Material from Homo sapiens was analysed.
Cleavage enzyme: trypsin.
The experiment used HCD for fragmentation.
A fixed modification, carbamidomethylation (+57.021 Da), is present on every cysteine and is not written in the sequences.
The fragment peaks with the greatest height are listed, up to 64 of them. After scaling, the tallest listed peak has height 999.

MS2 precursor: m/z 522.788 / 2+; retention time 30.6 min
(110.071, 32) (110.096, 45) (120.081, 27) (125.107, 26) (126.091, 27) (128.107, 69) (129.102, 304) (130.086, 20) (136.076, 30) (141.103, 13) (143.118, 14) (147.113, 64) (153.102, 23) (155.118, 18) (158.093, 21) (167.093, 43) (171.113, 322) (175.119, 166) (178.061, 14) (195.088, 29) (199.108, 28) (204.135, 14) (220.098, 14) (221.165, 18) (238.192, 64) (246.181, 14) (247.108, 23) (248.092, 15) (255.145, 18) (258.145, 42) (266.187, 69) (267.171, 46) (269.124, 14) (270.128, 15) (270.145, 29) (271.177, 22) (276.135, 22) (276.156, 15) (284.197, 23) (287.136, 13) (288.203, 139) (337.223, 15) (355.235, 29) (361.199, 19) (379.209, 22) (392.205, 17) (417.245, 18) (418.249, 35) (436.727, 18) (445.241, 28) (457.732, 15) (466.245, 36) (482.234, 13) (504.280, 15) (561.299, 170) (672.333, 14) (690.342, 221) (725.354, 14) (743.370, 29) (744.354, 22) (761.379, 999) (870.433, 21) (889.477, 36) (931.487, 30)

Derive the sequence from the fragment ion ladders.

For the precursor at m/z 522.788 in charge state 2+, the neutral mass is 1043.561 Da.

y-ion series, C-terminus onward, starting at 19.018 (water plus a proton):
y1 175.119: +156.101 = R
y2 288.203: +113.084 = L/I
y3 417.245: +129.042 = E
y4 504.280: +87.035 = S
y5 561.299: +57.019 = G
y6 690.342: +129.043 = E
y7 761.379: +71.037 = A
y8 889.477: +128.098 = K
Step from the last y ion to MH+: 155.09 = L/I with the terminal +42.01

Stepping through the b ions from the N-terminus, beginning from a proton (1.007):
b ion 284.197: +283.190 = a stretch that the mass alone does not identify
b ion 355.235: +71.038 = A

We match the spectrum to [Acetyl]-LKAEGSEIR, calculated mass 1043.561 Da. The ladders do not distinguish L from I.

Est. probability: 0.99
Peak labels: a1 at 128.107, y1-NH3 at 158.093, y1 at 175.119, b2-H2O at 266.187, b2-NH3 at 267.171, y2-NH3 at 271.177, b2 at 284.197, y2 at 288.203, b3-H2O at 337.223, b3 at 355.235, y3 at 417.245, y8-NH3^2+ at 436.727, y8^2+ at 445.241, y4 at 504.280, y5 at 561.299, y6-H2O at 672.333, y6 at 690.342, y7-H2O at 743.370, y7-NH3 at 744.354, y7 at 761.379, y8 at 889.477